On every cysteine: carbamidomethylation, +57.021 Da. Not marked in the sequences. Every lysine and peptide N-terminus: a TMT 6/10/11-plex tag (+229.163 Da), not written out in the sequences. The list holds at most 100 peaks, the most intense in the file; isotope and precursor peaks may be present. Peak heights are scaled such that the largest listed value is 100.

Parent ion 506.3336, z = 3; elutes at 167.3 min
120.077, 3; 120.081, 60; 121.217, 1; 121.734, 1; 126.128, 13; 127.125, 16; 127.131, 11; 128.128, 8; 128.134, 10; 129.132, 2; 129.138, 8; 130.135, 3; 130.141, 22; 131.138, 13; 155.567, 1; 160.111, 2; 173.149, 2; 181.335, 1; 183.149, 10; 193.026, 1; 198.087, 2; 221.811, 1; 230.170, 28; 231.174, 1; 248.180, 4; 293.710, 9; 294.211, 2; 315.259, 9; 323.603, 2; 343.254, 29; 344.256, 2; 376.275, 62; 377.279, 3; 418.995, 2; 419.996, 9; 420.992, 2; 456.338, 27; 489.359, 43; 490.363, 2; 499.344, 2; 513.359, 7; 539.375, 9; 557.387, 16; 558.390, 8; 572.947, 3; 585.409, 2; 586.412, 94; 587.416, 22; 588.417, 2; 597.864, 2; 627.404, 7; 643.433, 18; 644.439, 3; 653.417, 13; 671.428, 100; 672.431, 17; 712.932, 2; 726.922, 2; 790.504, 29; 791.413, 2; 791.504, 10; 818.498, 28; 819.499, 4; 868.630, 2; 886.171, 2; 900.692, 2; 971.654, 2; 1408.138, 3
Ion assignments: y1 +K = 376.275; y2 +L = 489.359; y3 +P = 586.412; y3++ = 293.710; b1 +L = 343.254; b2 +L = 456.338; b3 +T = 557.387; b4 +N = 671.428; b5 +F = 818.498; b3-H2O = 539.375; b4-H2O = 653.417; a1 = 315.259; a4 = 643.433; a5 = 790.504; imm. F = 120.081; cleaved tag = 230.170; tag reporter = 126.128; tag reporter = 127.125; tag reporter = 127.131; tag reporter = 128.128; tag reporter = 128.134; tag reporter = 129.132; tag reporter = 129.138; tag reporter = 130.135; tag reporter = 130.141; tag reporter = 131.138; cleaved tag isotope = 231.174; y3++ isotope = 294.211; b1 isotope = 344.256; y1 isotope = 377.279; y2 isotope = 490.363; b3 isotope = 558.390; y3 isotope = 587.416; y3 2nd isotope = 588.417; a4 isotope = 644.439; b4 isotope = 672.431; a5 isotope = 791.504; b5 isotope = 819.499
Likeliest peptide: LLTNFLPLK [99%]
Modifications: only the fixed ones; Elemental formula: C68[13C]8H127N13[15N]2O16; Theoretical neutral mass: 1515.9794 Da; Share of listed intensity explained: 90%; Bonds covered: 8 of 8; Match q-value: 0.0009; Organism: Homo sapiens; Neutral mass: 1515.979 Da; Order not shown by the fragments: none

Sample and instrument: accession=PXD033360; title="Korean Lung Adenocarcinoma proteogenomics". Sampled organism(s): Homo sapiens. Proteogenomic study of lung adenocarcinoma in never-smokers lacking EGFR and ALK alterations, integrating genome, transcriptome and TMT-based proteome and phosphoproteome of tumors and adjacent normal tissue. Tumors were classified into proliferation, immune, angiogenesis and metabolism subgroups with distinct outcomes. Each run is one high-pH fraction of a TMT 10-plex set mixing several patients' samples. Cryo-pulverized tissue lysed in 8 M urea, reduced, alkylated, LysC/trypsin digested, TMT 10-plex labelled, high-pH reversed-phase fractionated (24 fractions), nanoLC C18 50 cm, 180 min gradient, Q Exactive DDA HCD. Sample details: material: lung tissue; clinical group: never-smoker lung adenocarcinoma without EGFR or ALK alteration; extract: tryptic peptides, high-pH reversed-phase fraction, global proteome; fraction: 12. enzyme=trypsin. Spectra from Q Exactive, fragmentation method HCD.